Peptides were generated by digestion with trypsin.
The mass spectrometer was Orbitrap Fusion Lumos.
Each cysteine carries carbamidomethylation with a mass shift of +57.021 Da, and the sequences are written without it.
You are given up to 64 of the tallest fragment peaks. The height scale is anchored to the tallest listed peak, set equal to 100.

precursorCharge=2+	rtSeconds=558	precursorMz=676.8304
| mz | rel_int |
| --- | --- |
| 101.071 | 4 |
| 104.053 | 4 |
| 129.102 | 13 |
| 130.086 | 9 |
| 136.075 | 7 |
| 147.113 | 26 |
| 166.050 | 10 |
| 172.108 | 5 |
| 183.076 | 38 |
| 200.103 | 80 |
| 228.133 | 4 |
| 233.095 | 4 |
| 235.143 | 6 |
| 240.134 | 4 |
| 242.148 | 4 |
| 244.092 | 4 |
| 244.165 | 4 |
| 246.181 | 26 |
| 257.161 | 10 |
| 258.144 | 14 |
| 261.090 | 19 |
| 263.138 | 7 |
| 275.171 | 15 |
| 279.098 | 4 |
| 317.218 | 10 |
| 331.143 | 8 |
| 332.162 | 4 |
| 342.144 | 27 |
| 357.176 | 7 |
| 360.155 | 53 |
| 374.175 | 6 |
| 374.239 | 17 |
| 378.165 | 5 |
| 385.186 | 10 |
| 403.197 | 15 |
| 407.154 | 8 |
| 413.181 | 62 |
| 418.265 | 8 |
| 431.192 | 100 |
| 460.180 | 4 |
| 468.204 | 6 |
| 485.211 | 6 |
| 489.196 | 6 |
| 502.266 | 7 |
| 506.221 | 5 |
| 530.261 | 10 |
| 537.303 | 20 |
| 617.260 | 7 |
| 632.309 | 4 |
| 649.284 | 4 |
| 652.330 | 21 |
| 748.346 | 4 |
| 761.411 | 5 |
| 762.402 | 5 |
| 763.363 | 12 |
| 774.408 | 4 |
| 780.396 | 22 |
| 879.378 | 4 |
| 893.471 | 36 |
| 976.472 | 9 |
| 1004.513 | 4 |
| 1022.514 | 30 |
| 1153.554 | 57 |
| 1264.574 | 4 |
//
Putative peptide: AQMELQDYVQK
Probability: 99%
Mods: none; Chemical formula: C58H93N15O20S; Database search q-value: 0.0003; Neutral mass: 1351.646 Da; Order not fixed by the main ion series: A1-Q2, L5-Q6
Fragment matches:
147.113	y1
275.171	y2
374.239	y3
537.303	y4
652.330	y5
893.471	y7
1022.514	y8
1153.554	y9
200.103	b2
331.143	b3
460.180	b4
129.102	y1-18
130.086	y1-17
257.161	y2-18
258.144	y2-17
763.363	y6-17
1004.513	y8-18
632.309	y10-18^2
183.076	b2-17
172.108	a2
228.133	VQ internal
233.095	ME-28 internal
235.143	YV-28 internal
242.148	LQ internal
244.092	QD internal
261.090	ME internal
263.138	YV internal
279.098	DY internal
357.176	LQD internal
374.175	MEL internal
378.165	DYV internal
407.154	QDY internal
506.221	QDYV internal
101.071	immonium Q
104.053	immonium M
136.075	immonium Y